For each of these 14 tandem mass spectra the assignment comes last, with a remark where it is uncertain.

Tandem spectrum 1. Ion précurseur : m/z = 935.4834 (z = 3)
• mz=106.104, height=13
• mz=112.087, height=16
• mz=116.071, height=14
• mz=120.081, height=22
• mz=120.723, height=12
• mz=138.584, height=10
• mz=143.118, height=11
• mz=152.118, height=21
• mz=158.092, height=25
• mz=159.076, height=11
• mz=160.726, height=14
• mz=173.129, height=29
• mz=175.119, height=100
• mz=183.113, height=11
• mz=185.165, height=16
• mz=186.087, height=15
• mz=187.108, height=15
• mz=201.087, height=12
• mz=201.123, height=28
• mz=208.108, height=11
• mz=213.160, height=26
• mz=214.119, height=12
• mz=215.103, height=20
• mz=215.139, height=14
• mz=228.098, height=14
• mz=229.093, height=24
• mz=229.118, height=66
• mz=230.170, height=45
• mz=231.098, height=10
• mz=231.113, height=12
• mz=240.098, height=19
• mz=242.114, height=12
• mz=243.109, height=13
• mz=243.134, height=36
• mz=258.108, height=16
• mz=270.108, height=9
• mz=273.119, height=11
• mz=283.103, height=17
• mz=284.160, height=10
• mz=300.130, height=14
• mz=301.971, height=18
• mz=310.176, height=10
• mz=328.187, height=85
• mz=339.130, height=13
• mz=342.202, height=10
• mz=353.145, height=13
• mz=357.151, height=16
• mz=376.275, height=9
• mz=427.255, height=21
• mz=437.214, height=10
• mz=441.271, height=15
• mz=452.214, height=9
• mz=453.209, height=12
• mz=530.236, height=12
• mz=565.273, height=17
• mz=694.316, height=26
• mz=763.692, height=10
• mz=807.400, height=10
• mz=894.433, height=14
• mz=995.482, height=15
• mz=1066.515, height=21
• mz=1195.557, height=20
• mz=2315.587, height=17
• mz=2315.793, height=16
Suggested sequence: IDVLVNNAGILETGSIEATSLEQFDR, very likely
Peak identities:
immonium R-NH3: 112.087
immonium F: 120.081
y1-NH3: 158.092
internal TG: 159.076
y1: 175.119
internal VL-CO: 185.165
internal NA: 186.087
internal DV-CO: 187.108
internal EA: 201.087
a2: 201.123
internal VL: 213.160
internal VN: 214.119
internal DV: 215.103
internal LE-CO: 215.139
internal NN: 229.093
b2: 229.118
internal ET: 231.098
internal EQ-H2O: 240.098
internal NAG: 243.109
internal LE: 243.134
internal EQ: 258.108
y2-NH3: 273.119
internal NNA: 300.130
b3-H2O: 310.176
b3: 328.187
internal NNAG: 357.151
internal DVLV: 427.255
y3: 437.214
b4: 441.271
y4: 565.273
y5: 694.316
y6: 807.400
y7: 894.433
y8: 995.482
y9: 1066.515
y10: 1195.557

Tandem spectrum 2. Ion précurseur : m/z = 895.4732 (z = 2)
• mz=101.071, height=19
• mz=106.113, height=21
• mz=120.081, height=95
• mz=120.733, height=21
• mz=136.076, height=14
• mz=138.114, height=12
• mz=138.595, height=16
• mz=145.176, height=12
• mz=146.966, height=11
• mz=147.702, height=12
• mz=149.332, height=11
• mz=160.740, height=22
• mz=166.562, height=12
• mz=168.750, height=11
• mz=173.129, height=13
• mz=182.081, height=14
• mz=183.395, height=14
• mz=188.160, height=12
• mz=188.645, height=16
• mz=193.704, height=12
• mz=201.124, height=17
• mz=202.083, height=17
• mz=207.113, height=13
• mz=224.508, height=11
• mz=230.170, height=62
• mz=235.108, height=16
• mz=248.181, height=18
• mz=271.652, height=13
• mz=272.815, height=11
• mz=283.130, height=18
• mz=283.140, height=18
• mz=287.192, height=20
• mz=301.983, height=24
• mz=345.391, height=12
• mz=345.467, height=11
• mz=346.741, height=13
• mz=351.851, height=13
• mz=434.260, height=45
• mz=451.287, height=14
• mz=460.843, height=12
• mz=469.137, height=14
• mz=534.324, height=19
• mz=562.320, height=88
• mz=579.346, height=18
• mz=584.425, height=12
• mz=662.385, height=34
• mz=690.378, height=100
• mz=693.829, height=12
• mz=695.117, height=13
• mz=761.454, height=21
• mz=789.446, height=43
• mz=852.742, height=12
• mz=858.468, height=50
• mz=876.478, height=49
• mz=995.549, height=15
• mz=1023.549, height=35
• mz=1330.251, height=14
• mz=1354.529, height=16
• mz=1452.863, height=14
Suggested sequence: [+229.1629]-GFQQVSFVNSIATY, near certain
Peak identities:
immonium Q: 101.071
immonium F: 120.081
immonium Y: 136.076
internal SI-CO: 173.129
y1: 182.081
internal SI: 201.124
internal NS: 202.083
internal SF-CO: 207.113
cleaved tag: 230.170
internal SF: 235.108
y2: 283.130
b1: 287.192
b2: 434.260
a3: 534.324
b3: 562.320
a4: 662.385
b4: 690.378
a5: 761.454
b5: 789.446
b6-H2O: 858.468
b6: 876.478
a7: 995.549
b7: 1023.549

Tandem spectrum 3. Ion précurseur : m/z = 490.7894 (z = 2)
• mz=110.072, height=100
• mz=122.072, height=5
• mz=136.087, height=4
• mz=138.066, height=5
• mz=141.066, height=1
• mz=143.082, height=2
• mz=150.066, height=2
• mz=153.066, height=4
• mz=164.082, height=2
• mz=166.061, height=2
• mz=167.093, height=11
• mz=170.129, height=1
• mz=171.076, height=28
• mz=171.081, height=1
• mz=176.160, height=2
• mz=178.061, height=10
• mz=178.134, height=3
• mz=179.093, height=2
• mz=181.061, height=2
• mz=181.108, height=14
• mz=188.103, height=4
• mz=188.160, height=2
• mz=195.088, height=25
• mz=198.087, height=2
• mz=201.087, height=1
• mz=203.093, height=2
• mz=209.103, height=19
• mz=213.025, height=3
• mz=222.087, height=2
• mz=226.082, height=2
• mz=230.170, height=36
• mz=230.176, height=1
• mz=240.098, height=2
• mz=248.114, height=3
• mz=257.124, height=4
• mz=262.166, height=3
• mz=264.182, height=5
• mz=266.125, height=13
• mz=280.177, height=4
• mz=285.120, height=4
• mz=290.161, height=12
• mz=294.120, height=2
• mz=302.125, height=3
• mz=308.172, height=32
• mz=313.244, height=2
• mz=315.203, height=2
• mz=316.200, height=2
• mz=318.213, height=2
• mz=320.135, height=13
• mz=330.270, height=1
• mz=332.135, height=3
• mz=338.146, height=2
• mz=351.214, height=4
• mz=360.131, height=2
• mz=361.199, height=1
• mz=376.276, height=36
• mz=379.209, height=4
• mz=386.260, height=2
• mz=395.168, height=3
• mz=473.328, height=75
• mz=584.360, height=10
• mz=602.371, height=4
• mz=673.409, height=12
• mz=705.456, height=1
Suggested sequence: LGHAEPK[+229.1629], very likely
Peak identities:
immonium H: 110.072
internal GH-CO: 167.093
internal HA-CO: 181.108
internal GH: 195.088
internal AE: 201.087
internal HA: 209.103
cleaved tag: 230.170
internal GHA: 266.125
a3: 280.177
b3-H2O: 290.161
b3: 308.172
internal HAE-H2O: 320.135
internal HAE: 338.146
a4: 351.214
b4-H2O: 361.199
y1: 376.276
b4: 379.209
internal GHAE: 395.168
y2: 473.328
y3-H2O: 584.360
y3: 602.371
y4: 673.409

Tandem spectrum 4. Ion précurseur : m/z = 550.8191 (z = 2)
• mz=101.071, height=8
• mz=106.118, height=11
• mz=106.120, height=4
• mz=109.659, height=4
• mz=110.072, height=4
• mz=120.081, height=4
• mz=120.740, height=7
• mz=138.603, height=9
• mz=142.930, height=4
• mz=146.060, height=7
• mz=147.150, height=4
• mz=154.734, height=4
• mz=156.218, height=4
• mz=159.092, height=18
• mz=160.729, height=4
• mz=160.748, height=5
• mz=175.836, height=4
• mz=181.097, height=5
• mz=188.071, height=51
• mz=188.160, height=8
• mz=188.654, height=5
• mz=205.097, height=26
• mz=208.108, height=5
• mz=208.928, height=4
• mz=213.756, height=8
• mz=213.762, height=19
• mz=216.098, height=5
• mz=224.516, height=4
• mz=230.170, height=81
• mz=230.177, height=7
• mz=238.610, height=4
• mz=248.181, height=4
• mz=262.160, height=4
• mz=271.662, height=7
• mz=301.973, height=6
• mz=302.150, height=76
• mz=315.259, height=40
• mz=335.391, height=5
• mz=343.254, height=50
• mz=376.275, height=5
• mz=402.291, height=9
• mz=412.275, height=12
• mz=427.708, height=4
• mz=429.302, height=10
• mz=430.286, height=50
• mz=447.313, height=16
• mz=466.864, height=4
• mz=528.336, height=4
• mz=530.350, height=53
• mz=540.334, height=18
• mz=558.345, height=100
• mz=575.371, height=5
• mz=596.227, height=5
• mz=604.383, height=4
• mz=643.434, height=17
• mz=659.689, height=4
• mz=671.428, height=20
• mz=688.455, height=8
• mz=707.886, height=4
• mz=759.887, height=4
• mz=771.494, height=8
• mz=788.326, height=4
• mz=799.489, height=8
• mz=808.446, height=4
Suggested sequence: [+229.1629]-ISQLQPW, near certain
Peak identities:
immonium Q: 101.071
immonium W: 159.092
y1: 205.097
internal SQ: 216.098
cleaved tag: 230.170
y2: 302.150
a1: 315.259
b1: 343.254
a2: 402.291
b2-H2O: 412.275
b2: 430.286
a3: 530.350
b3-H2O: 540.334
b3: 558.345
a4: 643.434
b4: 671.428
a5: 771.494
b5: 799.489

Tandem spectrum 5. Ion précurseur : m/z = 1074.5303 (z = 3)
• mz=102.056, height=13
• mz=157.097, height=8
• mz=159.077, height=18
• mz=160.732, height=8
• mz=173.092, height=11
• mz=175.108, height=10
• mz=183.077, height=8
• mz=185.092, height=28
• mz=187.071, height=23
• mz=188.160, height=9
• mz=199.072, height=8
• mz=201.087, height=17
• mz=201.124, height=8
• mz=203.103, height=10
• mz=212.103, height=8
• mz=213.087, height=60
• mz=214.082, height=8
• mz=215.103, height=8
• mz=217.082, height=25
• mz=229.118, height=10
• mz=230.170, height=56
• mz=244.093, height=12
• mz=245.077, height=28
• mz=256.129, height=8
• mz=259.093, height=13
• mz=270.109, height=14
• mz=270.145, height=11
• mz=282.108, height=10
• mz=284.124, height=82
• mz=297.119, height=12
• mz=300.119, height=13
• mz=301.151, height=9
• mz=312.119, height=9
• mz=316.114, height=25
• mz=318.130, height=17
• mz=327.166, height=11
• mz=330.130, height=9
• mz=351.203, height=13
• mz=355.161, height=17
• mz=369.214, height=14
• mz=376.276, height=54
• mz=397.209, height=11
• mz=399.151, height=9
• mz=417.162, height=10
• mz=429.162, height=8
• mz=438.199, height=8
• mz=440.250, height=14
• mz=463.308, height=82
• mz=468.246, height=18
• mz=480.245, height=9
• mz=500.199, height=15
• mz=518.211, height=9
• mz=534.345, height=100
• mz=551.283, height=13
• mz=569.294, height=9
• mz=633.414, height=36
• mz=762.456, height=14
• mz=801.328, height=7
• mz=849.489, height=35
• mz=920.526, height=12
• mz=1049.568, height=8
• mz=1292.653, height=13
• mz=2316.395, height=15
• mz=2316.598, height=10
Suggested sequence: TTDEAPDALATATGSSIIDVGGEEASEVASK[+229.1629], very likely
Peak identities:
immonium E: 102.056
a2: 175.108
b2-H2O: 185.092
b2: 203.103
cleaved tag: 230.170
internal GGE: 244.093
internal APD: 284.124
b3-H2O: 300.119
internal EEA-H2O: 312.119
internal DEA: 316.114
b3: 318.130
internal EEA: 330.130
internal APDA: 355.161
y1: 376.276
internal PDAL: 397.209
internal TDEA: 417.162
b4-H2O: 429.162
y2: 463.308
internal PDALA: 468.246
b5-H2O: 500.199
b5: 518.211
y3: 534.345
internal PDALAT: 569.294
y4: 633.414
y5: 762.456
b8: 801.328
y6: 849.489
y7: 920.526
y8: 1049.568
y11: 1292.653

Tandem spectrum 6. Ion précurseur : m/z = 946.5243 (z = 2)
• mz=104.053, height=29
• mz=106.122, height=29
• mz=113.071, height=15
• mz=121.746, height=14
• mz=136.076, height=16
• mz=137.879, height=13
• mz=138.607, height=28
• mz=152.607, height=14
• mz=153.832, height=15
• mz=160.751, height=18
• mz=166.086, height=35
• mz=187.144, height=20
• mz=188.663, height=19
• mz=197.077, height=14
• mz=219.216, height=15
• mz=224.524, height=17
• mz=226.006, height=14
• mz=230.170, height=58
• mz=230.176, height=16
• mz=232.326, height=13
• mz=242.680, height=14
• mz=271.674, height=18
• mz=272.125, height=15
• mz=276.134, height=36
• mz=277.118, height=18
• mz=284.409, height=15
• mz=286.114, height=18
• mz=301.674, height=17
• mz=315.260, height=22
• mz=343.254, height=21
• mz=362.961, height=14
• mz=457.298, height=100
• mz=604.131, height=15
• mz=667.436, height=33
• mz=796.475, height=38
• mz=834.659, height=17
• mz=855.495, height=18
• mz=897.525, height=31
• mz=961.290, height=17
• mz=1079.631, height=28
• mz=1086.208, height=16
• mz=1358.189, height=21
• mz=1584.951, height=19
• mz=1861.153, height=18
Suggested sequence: [+229.1629]-LNPLETLSLLSGMQF, very likely
Peak identities:
immonium M: 104.053
y1: 166.086
cleaved tag: 230.170
y2-H2O: 276.134
y2-NH3: 277.118
a1: 315.260
b1: 343.254
b2: 457.298
b4: 667.436
b5: 796.475
b6: 897.525
b8-H2O: 1079.631

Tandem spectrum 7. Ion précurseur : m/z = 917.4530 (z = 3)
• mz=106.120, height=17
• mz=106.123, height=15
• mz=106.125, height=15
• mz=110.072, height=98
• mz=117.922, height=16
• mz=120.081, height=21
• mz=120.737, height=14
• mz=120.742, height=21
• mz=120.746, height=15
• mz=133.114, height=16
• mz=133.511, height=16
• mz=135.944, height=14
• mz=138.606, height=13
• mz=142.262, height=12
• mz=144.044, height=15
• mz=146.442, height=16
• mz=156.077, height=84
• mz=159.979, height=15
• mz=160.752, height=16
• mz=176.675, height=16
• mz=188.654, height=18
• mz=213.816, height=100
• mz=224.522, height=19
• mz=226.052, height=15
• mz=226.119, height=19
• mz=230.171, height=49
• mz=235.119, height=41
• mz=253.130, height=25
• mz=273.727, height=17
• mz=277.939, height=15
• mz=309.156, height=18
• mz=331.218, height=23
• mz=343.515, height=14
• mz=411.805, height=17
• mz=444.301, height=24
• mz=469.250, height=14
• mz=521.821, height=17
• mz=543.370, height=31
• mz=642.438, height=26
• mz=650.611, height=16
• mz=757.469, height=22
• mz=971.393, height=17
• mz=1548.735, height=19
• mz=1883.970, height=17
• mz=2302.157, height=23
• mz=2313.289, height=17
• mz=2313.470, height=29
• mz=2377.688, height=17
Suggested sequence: [+229.1629]-TIVVDNTSFEHVEEDPQTVQPH, very likely
Peak identities:
immonium H: 110.072
immonium F: 120.081
y1: 156.077
cleaved tag: 230.171
y2-H2O: 235.119
y2: 253.130
b1: 331.218
b2: 444.301
b3: 543.370
b4: 642.438
b5: 757.469

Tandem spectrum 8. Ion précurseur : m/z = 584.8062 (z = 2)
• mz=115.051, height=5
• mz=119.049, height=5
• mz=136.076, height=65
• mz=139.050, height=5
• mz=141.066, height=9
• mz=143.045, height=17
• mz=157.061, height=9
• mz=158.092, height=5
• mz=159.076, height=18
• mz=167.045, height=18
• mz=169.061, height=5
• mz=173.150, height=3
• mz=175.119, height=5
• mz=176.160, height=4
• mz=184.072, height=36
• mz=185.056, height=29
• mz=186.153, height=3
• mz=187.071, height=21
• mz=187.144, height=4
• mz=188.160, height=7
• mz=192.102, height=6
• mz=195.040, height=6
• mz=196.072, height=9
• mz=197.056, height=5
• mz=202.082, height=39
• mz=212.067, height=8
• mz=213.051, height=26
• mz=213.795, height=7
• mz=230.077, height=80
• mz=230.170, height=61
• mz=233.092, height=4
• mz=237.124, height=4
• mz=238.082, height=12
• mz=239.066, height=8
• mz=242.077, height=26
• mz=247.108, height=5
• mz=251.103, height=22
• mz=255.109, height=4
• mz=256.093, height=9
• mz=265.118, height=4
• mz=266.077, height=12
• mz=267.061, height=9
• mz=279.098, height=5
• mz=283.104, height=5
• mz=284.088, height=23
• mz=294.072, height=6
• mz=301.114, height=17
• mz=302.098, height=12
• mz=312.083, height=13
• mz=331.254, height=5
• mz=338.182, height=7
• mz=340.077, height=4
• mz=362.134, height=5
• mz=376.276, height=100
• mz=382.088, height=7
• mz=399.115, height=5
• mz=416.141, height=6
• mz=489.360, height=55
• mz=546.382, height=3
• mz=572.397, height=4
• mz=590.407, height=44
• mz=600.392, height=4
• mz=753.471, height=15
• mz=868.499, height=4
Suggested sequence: NDADYTLK[+229.1629], near certain
Peak identities:
immonium Y: 136.076
internal DA-CO: 159.076
internal DA: 187.071
a2: 202.082
b2-H2O: 212.067
b2-NH3: 213.051
b2: 230.077
cleaved tag: 230.170
internal YT-CO: 237.124
internal YT-H2O: 247.108
internal DY-CO: 251.103
internal YT: 265.118
internal DY: 279.098
b3-H2O: 283.104
b3-NH3: 284.088
b3: 301.114
internal DAD: 302.098
y1: 376.276
b4-NH3: 399.115
b4: 416.141
y2: 489.360
y3-H2O: 572.397
y3: 590.407
y4: 753.471
y5: 868.499

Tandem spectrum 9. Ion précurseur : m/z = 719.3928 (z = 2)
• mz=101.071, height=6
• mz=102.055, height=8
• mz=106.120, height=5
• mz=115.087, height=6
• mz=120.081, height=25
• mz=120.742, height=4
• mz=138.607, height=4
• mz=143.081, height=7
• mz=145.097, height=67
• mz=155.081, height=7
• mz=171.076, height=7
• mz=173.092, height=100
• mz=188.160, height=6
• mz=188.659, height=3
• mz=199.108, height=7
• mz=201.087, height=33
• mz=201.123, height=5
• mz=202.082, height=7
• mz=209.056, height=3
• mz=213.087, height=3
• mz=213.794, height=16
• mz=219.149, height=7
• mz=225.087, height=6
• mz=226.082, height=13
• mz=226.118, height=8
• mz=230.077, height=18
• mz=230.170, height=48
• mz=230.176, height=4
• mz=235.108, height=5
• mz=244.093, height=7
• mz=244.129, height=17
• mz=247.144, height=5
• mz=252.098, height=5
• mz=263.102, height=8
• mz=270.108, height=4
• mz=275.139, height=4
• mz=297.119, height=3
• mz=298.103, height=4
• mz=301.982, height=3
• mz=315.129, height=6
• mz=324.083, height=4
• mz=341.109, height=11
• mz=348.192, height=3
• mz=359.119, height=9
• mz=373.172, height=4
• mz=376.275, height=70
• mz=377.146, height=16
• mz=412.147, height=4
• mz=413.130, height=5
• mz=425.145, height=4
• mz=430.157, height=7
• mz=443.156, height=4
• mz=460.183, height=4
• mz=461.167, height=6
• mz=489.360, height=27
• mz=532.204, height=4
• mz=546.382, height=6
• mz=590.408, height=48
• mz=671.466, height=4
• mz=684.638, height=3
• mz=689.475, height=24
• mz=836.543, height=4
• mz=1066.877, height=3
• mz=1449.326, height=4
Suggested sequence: TAAENDFVTLK[+229.1629], near certain
Peak identities:
immonium E: 102.055
internal AA-CO: 115.087
immonium F: 120.081
internal AA: 143.081
a2: 145.097
b2-H2O: 155.081
b2: 173.092
internal AE: 201.087
internal VT: 201.123
internal ND-CO: 202.082
internal FV-CO: 219.149
internal EN-H2O: 226.082
b3-H2O: 226.118
internal ND: 230.077
cleaved tag: 230.170
internal DF-CO: 235.108
internal EN: 244.093
b3: 244.129
internal FV: 247.144
internal DF: 263.102
internal AEN-H2O: 297.119
internal AEN: 315.129
internal END-H2O: 341.109
internal FVT: 348.192
internal END: 359.119
b4: 373.172
y1: 376.275
internal NDF: 377.146
internal AEND: 430.157
y2: 489.360
y3: 590.408
y4-H2O: 671.466
y4: 689.475
y5: 836.543

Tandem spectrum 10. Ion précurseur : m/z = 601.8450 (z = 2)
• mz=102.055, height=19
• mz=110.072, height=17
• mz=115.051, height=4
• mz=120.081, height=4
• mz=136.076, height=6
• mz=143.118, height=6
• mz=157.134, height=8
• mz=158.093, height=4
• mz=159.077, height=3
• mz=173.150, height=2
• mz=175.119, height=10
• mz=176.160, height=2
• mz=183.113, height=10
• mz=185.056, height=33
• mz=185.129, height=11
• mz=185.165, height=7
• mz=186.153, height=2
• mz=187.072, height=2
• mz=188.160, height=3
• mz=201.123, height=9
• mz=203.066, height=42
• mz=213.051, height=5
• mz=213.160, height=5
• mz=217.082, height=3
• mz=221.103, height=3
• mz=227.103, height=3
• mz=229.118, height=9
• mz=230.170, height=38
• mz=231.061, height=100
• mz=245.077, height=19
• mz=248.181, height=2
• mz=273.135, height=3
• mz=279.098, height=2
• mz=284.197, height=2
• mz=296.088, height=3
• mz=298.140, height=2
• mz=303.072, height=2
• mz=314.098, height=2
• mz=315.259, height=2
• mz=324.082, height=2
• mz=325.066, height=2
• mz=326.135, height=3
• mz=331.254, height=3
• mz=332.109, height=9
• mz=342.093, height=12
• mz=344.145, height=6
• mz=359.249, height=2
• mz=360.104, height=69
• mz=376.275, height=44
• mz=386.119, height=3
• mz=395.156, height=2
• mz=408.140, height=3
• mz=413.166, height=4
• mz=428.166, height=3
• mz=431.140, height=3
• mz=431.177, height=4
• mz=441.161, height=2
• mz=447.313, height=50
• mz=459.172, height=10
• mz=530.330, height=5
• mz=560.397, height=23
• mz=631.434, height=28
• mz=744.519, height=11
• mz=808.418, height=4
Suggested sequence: DDEVIALAK[+229.1629], near certain
Peak identities:
immonium E: 102.055
internal IA-CO: 157.134
internal IA: 185.129
internal VI-CO: 185.165
internal EV-CO: 201.123
a2: 203.066
b2-H2O: 213.051
internal VI: 213.160
internal DE-CO: 217.082
internal EV: 229.118
cleaved tag: 230.170
b2: 231.061
internal DE: 245.077
internal VIA: 284.197
internal DEV-H2O: 326.135
a3: 332.109
b3-H2O: 342.093
internal DEV: 344.145
y1-NH3: 359.249
b3: 360.104
y1: 376.275
a4: 431.177
b4-H2O: 441.161
y2: 447.313
b4: 459.172
y3: 560.397
y4: 631.434
y5: 744.519

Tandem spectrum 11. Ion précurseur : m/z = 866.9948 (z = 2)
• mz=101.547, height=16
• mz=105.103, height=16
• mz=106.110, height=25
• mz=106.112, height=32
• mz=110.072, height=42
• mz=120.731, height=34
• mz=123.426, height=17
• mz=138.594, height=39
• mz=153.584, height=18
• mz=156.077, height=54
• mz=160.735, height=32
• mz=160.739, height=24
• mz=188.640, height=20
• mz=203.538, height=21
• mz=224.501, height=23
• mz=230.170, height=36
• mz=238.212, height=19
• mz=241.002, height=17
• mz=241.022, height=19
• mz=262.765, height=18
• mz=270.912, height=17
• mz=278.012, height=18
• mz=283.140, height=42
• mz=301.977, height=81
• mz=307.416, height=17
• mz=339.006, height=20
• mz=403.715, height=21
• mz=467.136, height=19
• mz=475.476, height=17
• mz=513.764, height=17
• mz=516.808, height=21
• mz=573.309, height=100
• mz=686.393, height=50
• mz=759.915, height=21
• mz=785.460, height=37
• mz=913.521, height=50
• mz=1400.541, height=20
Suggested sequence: [+229.1629]-VEDIVQIVPGQVAH, likely
Peak identities:
immonium H: 110.072
y1: 156.077
cleaved tag: 230.170
internal PGQ: 283.140
b3: 573.309
b4: 686.393
b5: 785.460
b6: 913.521

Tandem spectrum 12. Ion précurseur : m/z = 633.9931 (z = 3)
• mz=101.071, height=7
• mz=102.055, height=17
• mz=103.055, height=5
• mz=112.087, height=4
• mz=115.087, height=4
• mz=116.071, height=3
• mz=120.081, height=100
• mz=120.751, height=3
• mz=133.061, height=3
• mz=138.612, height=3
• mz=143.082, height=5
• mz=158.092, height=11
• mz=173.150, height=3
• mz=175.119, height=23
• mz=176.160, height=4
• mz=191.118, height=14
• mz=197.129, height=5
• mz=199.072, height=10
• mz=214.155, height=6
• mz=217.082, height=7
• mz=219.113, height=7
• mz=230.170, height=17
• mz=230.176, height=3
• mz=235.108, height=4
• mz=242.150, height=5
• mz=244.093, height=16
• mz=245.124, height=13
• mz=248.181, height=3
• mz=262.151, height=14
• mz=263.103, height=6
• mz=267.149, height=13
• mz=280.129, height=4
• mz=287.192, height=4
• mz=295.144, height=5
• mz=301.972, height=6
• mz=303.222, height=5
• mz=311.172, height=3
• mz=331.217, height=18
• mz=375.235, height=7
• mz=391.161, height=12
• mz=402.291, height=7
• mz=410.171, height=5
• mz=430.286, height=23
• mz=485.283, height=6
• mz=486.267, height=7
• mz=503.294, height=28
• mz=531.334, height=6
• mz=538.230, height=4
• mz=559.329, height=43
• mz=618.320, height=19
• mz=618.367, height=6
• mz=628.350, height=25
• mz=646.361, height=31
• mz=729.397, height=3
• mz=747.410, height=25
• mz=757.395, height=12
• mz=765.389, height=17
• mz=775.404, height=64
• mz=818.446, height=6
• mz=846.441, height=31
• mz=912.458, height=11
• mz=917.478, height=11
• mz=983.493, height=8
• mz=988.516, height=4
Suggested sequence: [+229.1629]-TVESEAAAFFDQISR, near certain
Peak identities:
immonium Q: 101.071
immonium E: 102.055
immonium R-NH3: 112.087
internal AA-CO: 115.087
immonium F: 120.081
internal AA: 143.082
y1-NH3: 158.092
y1: 175.119
internal AF-CO: 191.118
internal ES-H2O: 199.072
internal QI-CO: 214.155
internal ES: 217.082
internal AF: 219.113
cleaved tag: 230.170
internal FD-CO: 235.108
internal QI: 242.150
internal DQ: 244.093
y2-NH3: 245.124
y2: 262.151
internal FD: 263.103
internal FF-CO: 267.149
internal FF: 295.144
a1: 303.222
b1: 331.217
y3: 375.235
internal FDQ: 391.161
a2: 402.291
internal FFD: 410.171
b2: 430.286
y4-H2O: 485.283
y4-NH3: 486.267
y4: 503.294
a3: 531.334
internal FFDQ: 538.230
b3: 559.329
y5: 618.320
a4: 618.367
b4-H2O: 628.350
b4: 646.361
a5: 747.410
b5-H2O: 757.395
y6: 765.389
b5: 775.404
a6: 818.446
b6: 846.441
y7: 912.458
b7: 917.478
y8: 983.493
b8: 988.516

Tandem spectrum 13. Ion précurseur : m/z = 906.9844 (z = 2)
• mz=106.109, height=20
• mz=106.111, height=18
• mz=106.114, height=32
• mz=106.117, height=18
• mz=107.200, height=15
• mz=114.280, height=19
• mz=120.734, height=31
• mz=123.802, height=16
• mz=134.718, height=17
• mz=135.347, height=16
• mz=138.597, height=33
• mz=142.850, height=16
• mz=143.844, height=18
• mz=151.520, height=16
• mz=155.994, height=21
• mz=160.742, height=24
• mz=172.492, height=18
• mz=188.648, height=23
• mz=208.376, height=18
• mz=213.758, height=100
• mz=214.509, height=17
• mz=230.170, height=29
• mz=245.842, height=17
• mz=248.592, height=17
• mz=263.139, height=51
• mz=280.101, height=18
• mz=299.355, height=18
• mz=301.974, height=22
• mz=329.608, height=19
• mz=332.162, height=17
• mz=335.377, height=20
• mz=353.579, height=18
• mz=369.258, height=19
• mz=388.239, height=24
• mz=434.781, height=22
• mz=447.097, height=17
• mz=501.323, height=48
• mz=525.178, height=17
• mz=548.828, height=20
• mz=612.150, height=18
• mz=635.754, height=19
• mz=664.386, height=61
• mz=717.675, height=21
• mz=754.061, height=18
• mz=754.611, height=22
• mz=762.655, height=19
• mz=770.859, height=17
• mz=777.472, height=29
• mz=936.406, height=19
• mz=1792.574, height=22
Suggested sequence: [+229.1629]-GTLYIPYAEIAEPF, likely
Peak identities:
cleaved tag: 230.170
y2: 263.139
b2: 388.239
b3: 501.323
b4: 664.386
b5: 777.472

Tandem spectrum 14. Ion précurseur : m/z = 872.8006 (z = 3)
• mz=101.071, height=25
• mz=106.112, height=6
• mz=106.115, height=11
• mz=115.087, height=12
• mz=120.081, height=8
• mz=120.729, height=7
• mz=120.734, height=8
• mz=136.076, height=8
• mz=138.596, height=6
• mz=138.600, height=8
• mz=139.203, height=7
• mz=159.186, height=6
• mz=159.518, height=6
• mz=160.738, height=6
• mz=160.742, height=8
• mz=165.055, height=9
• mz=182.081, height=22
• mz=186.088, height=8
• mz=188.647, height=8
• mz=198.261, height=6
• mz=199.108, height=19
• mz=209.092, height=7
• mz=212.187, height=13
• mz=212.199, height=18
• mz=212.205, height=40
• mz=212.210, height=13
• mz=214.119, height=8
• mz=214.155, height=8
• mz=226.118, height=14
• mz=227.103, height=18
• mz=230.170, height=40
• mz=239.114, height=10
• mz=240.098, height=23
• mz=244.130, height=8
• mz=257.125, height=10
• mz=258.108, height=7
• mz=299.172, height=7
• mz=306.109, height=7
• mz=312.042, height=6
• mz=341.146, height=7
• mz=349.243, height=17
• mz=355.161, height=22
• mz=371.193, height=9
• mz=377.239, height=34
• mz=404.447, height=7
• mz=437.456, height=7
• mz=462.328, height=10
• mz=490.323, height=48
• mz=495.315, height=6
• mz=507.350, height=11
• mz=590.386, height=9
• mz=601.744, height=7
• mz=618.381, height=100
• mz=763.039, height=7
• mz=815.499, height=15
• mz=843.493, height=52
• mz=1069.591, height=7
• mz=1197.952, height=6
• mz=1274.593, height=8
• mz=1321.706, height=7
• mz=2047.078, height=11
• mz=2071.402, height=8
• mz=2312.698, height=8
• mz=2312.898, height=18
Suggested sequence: [+229.1629]-FLQPQPEQVNAIEQLIQQTY, very likely
Peak identities:
immonium Q: 101.071
immonium F: 120.081
immonium Y: 136.076
y1: 182.081
cleaved tag: 230.170
internal NAI: 299.172
a1: 349.243
internal QPE: 355.161
internal IEQ: 371.193
b1: 377.239
a2: 462.328
b2: 490.323
a3: 590.386
b3: 618.381
a5: 815.499
b5: 843.493
b7: 1069.591

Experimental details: In terms of species, the sample is from Drosophila melanogaster. The sample: material: whole embryos; time: 3-5 h after egg laying (post-MZT); extract: iPOND streptavidin pull-down of EdU-labelled nascent chromatin; multiplexed conditions: EdU pulse and thymidine chase replicates. Proteolysis was carried out with trypsin. Fragmentation = HCD.